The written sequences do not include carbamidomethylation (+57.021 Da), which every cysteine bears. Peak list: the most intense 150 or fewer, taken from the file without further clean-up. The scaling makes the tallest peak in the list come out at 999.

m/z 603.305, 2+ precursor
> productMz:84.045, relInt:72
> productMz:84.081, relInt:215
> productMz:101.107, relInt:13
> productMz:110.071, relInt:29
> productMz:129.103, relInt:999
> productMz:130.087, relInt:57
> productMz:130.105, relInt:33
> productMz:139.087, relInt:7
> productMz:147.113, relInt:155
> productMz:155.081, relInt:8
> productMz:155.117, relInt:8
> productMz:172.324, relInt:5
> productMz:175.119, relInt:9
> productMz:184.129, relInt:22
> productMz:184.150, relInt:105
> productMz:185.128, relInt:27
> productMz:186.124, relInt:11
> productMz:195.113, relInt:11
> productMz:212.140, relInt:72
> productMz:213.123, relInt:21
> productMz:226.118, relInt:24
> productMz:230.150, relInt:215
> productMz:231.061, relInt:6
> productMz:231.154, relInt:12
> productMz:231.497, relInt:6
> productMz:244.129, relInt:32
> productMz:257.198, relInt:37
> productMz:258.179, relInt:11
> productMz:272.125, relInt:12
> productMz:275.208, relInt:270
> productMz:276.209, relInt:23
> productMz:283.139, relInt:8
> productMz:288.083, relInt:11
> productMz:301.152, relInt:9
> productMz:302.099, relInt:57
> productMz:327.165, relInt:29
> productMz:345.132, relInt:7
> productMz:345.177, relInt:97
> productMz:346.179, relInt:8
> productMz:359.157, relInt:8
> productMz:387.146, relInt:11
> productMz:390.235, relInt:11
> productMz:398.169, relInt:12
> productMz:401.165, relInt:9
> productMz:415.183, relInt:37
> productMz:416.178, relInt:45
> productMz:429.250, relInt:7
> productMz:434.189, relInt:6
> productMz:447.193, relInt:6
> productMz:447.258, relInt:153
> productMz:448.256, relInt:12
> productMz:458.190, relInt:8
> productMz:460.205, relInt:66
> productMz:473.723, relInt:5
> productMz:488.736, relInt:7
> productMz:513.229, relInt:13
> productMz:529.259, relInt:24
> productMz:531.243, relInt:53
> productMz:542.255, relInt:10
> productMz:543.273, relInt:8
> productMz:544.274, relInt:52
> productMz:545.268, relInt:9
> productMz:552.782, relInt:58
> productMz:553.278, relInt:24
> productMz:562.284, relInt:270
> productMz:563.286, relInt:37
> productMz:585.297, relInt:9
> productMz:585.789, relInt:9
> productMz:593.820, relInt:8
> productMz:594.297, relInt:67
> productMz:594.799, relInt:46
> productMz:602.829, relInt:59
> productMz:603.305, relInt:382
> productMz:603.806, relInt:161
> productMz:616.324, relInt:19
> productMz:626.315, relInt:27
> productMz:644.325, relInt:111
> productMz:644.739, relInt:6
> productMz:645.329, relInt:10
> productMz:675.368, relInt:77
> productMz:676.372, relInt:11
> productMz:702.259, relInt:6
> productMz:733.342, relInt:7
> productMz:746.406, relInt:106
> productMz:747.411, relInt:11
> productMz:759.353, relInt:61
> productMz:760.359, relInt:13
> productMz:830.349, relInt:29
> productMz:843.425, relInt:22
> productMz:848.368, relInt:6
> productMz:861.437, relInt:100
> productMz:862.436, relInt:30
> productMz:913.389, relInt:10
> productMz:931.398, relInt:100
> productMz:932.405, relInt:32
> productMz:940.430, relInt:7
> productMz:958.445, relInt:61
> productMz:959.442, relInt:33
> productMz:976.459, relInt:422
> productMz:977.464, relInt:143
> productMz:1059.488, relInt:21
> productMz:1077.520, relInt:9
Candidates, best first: {"TKDDAIN(deam)GDKK": "confident"}
Mods: deamidation on N7; Molecular formula: C49H84N14O21; Share of listed intensity explained: 90%; Bonds covered: 10 of 10; From protein: Matrix-remodeling-associated protein 5 (MXRA5, Q9NR99); Position in protein: 726-736; Precursor neutral mass: 1204.595 Da; Order not shown by the fragments: none
Explained peaks: 147.113 -> y_1 | 275.208 -> y_2 | 390.235 -> y_3 | 447.258 -> y_4 | 562.284 -> y_5 | 675.368 -> y_6 | 746.406 -> y_7 | 861.437 -> y_8 | 976.459 -> y_9 | 488.736 -> y_9^2+ | 552.782 -> y_10^2+ | 230.150 -> b_2 | 345.177 -> b_3 | 460.205 -> b_4 | 531.243 -> b_5 | 644.325 -> b_6 | 759.353 -> b_7 | 931.398 -> b_9 | 1059.488 -> b_10 | 129.103 -> y_1-18 | 130.087 -> y_1-17 | 257.198 -> y_2-18 | 258.179 -> y_2-17 | 429.250 -> y_4-18 | 544.274 -> y_5-18 | 843.425 -> y_8-18 | 958.445 -> y_9-18 | 212.140 -> b_2-18 | 213.123 -> b_2-17 | 327.165 -> b_3-18 | 513.229 -> b_5-18 | 626.315 -> b_6-18 | 913.389 -> b_9-18 | 594.297 -> precursor-18^2+ | 603.305 -> precursor^2+ | 185.128 -> int. AI | 231.061 -> int. DD | 244.129 -> int. KD | 288.083 -> int. N(deam)GD | 301.152 -> int. GDK | 302.099 -> int. DDA | 359.157 -> int. KDD | 401.165 -> int. IN(deam)GD | 415.183 -> int. DDAI | 416.178 -> int. N(deam)GDK | 84.081 -> immonium K-17 | 101.107 -> immonium K | 130.105 -> y_1-18 isotope | 231.154 -> b_2 isotope | 276.209 -> y_2 isotope | 346.179 -> b_3 isotope | 448.256 -> y_4 isotope | 553.278 -> y_10^2+ isotope | 563.286 -> y_5 isotope | 594.799 -> precursor-18^2+ isotope | 603.806 -> precursor^2+ isotope | 645.329 -> b_6 isotope | 676.372 -> y_6 isotope | 747.411 -> y_7 isotope | 760.359 -> b_7 isotope | 862.436 -> y_8 isotope | 932.405 -> b_9 isotope | 959.442 -> y_9-18 isotope | 977.464 -> y_9 isotope

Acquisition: The specimen is from Homo sapiens. Sample conditions: material: high-grade serous ovarian tumour tissue; clinical group: high-grade serous ovarian cancer. For digestion, trypsin was used. The peptide ions were fragmented by HCD.